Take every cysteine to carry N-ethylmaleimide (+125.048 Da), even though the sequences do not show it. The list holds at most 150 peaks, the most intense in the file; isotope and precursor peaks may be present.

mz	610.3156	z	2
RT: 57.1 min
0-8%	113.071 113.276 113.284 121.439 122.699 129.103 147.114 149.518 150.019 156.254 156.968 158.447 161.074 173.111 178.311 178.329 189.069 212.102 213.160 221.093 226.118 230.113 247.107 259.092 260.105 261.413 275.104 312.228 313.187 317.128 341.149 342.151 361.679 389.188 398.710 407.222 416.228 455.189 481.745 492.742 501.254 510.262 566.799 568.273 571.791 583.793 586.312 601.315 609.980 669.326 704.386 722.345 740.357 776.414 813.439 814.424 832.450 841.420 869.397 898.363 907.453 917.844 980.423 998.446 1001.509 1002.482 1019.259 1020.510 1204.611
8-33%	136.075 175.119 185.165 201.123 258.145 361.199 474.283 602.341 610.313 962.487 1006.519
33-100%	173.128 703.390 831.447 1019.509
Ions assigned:
* 175.119 = y1
* 361.199 = y2
* 474.283 = y3
* 602.341 = y4
* 703.390 = y5
* 831.447 = y6
* 416.228 = y6^2
* 962.487 = y7
* 481.745 = y7^2
* 1019.509 = y8
* 510.262 = y8^2
* 566.799 = y9^2
* 201.123 = b2
* 258.145 = b3
* 389.188 = b4
* 813.439 = y6-H2O
* 814.424 = y6-NH3
* 407.222 = y6-H2O^2
* 1002.482 = y8-NH3
* 501.254 = y8-H2O^2
* 841.420 = b8-H2O
* 173.128 = a2
* 601.315 = parent-H2O^2
* 610.313 = parent^2
* 161.074 = int. GM-CO
* 189.069 = int. GM
* 212.102 = int. QT-H2O
* 230.113 = int. QT
* 260.105 = int. MQ
* 317.128 = int. GMQ
* 832.450 = y6 13C
* 1020.510 = y8 13C
Suggested sequence: SLGMQTQIWR
Probability: 99%
Other candidates: -
PTMs: none; Chemical formula: C53H86N16O15S; Error: -1.0 ppm; Explained intensity: 73%; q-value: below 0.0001; Observed mass: 1218.617 Da; Order not fixed by the main ion series: none

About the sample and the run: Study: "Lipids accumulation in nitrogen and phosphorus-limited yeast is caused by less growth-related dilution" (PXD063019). Organisms in this study: Yarrowia lipolytica and Rhodotorula toruloides. Conditions of this sample: strain: IFO0880; material: cells; method: label-free data-dependent acquisition, Orbitrap Fusion Lumos. The proteins underwent trypsin digestion. Ion dissociation was performed by HCD.